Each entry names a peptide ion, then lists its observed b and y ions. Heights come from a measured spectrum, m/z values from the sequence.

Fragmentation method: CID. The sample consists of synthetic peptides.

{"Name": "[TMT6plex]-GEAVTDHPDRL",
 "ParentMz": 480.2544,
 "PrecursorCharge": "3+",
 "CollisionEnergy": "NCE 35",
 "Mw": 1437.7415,
 "ions": [[250.645, 30, "y4 2+"], [288.203, 130, "y2"], [319.174, 430, "y5 2+"], [376.688, 60, "y6 2+"], [403.230, 50, "y3"], [416.234, 130, "b2"], [427.212, 150, "y7 2+"], [470.240, 430, "b7 2+"], [487.271, 170, "b3"], [500.283, 1000, "y4"], [512.265, 60, "y9 2+"], [576.786, 150, "y10 2+"], [586.340, 230, "b4"], [637.342, 160, "y5"], [654.331, 10, "b10 2+"], [687.387, 70, "b5"], [752.369, 60, "y6"], [802.414, 510, "b6"], [853.416, 40, "y7"]]}

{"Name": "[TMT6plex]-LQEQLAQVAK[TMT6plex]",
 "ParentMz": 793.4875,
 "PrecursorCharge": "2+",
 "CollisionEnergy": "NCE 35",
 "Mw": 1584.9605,
 "ions": [[343.254, 380, "b1"], [376.276, 570, "y1"], [447.313, 860, "y2"], [471.313, 410, "b2"], [546.381, 590, "y3"], [600.355, 650, "b3"], [674.440, 530, "y4"], [728.414, 940, "b4"], [745.477, 1000, "y5"], [841.498, 880, "b5"], [858.561, 510, "y6"], [912.535, 750, "b6"], [986.620, 600, "y7"], [1040.594, 850, "b7"], [1115.662, 460, "y8"], [1139.662, 780, "b8"], [1210.699, 550, "b9"], [1243.721, 580, "y9"]]}

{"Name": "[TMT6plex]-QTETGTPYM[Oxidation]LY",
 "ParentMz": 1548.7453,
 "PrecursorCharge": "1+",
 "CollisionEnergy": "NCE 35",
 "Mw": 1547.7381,
 "ions": [[459.276, 10, "b2"], [588.319, 140, "b3"], [689.367, 170, "b4"], [702.317, 80, "y5"], [746.388, 150, "b5"], [803.364, 170, "y6"], [847.436, 1000, "b6"], [944.489, 10, "b7"], [961.434, 10, "y8"], [1090.476, 20, "y9"], [1107.552, 330, "b8"], [1191.524, 40, "y10"], [1254.587, 330, "b9"], [1367.671, 620, "b10"]]}

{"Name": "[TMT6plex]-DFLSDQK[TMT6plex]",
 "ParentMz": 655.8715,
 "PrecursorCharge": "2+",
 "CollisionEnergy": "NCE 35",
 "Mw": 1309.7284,
 "ions": [[345.197, 270, "b1"], [376.276, 110, "y1"], [492.266, 190, "b2"], [504.334, 930, "y2"], [605.350, 190, "b3"], [619.361, 60, "y3"], [692.382, 80, "b4"], [706.393, 270, "y4"], [807.409, 1000, "b5"], [819.477, 150, "y5"], [935.467, 80, "b6"], [966.546, 230, "y6"]]}

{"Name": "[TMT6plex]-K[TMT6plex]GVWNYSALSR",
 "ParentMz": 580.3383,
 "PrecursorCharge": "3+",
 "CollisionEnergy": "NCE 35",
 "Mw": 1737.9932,
 "ions": [[175.119, 93, "y1"], [262.151, 23, "y2"], [294.218, 116, "b1 2+"], [322.728, 302, "b2 2+"], [372.263, 860, "b3 2+"], [375.235, 47, "y3"], [446.272, 93, "y4"], [465.302, 465, "b4 2+"], [522.324, 1000, "b5 2+"], [533.304, 302, "y5"], [548.283, 23, "y9 2+"], [587.428, 47, "b1"], [603.855, 419, "b6 2+"], [644.450, 23, "b2"], [647.371, 604, "b7 2+"], [682.890, 721, "b8 2+"], [696.367, 302, "y6"], [739.432, 837, "b9 2+"], [743.518, 93, "b3"], [782.948, 442, "b10 2+"], [810.410, 279, "y7"], [996.490, 349, "y8"], [1095.558, 23, "y9"], [1152.580, 93, "y10"]]}